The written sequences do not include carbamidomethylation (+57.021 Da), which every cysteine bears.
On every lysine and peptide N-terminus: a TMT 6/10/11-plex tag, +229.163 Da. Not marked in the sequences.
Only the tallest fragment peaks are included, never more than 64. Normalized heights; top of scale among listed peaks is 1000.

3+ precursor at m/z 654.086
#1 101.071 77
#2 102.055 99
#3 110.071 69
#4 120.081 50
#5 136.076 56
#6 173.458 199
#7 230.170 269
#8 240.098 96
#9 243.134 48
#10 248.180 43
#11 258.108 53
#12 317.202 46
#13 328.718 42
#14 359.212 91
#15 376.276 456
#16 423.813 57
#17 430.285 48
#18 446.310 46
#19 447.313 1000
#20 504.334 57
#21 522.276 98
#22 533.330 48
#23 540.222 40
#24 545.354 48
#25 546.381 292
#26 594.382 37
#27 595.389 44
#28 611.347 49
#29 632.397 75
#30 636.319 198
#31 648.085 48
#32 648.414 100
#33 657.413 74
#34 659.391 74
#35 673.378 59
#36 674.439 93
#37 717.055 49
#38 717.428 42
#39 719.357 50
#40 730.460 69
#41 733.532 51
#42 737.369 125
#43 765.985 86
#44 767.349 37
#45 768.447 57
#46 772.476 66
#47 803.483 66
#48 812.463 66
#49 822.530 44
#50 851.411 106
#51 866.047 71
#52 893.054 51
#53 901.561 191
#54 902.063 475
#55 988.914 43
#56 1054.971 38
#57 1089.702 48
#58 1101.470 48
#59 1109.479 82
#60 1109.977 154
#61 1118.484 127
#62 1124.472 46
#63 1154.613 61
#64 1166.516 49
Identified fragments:
y1	376.28
y2	733.53
y3++	423.81
y5	1089.70
y5++	545.35
y9++	730.46
y10++	765.99
y11++	822.53
b1	317.20
b2	430.29
b5	659.39
b6	772.48
precursor-H2O+++	648.09
precursor-NH3+++	648.41
Imm-E	102.06
cleaved tag	230.17
First choice: SIASAIVNELKK 0.99
Chemical formula: C80[13C]12H161N18[15N]3O24; Matched intensity: 24%; Backbone bonds with an ion: 9 of 11; From protein: Dual E2 ubiquitin-conjugating enzyme/E3 ubiquitin-protein ligase BIRC6 (BIRC6, Q9NR09); Protein positions: 230-241
Probable co-eluting peptide: EYNTNTCDQNLNHCLELIEQVAK, 5+, precursor 653.73. Ions: y2 447.31, b2 522.28, y3 546.38, b3 636.32, y4 674.44, b4 737.37, y5 803.48, b5 851.41

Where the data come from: Taxon: Homo sapiens. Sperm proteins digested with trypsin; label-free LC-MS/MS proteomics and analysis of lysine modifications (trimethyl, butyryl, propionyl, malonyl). Recorded for this sample: material: sperm from semen; clinical group: normal. The protein sample was treated with trypsin for digestion. Instrument: Orbitrap Fusion; fragmentation: HCD.